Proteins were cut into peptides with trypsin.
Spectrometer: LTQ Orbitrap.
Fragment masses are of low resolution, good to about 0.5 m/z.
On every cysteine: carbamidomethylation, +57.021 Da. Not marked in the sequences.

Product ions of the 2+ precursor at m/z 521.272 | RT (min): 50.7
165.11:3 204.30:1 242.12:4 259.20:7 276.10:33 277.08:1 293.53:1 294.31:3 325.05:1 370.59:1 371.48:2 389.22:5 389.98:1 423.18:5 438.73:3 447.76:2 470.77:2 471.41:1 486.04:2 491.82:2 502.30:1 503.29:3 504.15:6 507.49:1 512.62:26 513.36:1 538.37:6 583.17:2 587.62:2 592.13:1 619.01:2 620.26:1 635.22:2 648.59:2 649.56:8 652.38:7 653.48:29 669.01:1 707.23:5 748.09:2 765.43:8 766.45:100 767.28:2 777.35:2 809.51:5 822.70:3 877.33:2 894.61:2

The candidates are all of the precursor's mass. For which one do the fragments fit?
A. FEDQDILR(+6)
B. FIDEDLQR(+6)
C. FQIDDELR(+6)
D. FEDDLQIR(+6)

C = FQIDDELR(+6).

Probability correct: 0.99
Annotated peaks: b2-NH3 = 259.20 | b2 = 276.10 | y2 = 294.31 | b3 = 389.22 | y3 = 423.18 | y7(2+) = 447.76 | b4 = 504.15 | parent-H2O(2+) = 512.62 | y4 = 538.37 | y5 = 653.48 | y6 = 766.45 | y6 iso1 = 767.28 | y7-NH3 = 877.33